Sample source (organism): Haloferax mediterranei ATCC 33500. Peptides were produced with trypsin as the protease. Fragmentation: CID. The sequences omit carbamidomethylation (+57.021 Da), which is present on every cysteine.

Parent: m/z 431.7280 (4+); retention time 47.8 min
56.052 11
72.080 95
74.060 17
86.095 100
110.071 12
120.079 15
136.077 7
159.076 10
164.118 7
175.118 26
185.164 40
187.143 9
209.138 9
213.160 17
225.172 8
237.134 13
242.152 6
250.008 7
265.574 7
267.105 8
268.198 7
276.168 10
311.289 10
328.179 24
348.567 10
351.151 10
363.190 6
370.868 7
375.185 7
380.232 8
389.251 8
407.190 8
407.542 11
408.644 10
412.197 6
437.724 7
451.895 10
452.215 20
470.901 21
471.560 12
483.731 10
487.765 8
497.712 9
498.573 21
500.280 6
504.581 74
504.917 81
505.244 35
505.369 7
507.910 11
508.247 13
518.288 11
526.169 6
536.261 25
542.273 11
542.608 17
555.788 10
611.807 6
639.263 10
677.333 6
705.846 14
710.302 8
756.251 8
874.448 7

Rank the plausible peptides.
VLTGDEHVAFHEITR, highly likely

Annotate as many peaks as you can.
  86.095 imm(L/I)
  72.080 imm(V)
  504.917 y13(3+) isotope
  504.581 y13(3+)
  185.164 a2
  175.118 y1
  328.179 y5(2+)
  470.901 y12(3+)
  542.608 y14(3+) isotope
  74.060 imm(T)
  213.160 b2
  120.079 imm(F)
  705.846 y12(2+)
  237.134 int(HV)
  110.071 imm(H)
  518.288 y4
  542.273 y14(3+)
  276.168 y2
  451.895 y11(3+)
  159.076 int(TG)
  209.138 int(HV-28)
  389.251 y3
  500.280 y4-18
  677.333 y11(2+)

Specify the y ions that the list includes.
y1, y2, y3, y4, y5, y11, y12, y13 and y14.

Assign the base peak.
Peak at m/z 86.095, assigned imm(L/I): the immonium ion of leucine or isoleucine.

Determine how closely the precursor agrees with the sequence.
The calculated m/z is 431.7245, so the error is +8.1 ppm.